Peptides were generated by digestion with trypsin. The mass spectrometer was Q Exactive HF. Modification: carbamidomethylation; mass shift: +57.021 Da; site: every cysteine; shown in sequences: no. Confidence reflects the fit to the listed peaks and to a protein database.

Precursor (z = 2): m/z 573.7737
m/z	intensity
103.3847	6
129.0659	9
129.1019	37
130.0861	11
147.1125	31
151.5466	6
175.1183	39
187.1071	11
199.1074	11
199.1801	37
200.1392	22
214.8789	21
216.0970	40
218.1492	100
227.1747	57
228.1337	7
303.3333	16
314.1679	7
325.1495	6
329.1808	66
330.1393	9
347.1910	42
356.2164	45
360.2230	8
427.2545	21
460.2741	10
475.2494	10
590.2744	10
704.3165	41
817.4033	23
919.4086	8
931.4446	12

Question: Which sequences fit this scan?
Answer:
- TNNLNDDNVK (99%)

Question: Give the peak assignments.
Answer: 129.10 = y_1-H2O | 130.09 = y_1-NH3 | 147.11 = y_1 | 216.10 = b_2 | 330.14 = b_3 | 360.22 = y_3 | 475.25 = y_4 | 590.27 = y_5 | 704.32 = y_6 | 817.40 = y_7 | 931.44 = y_8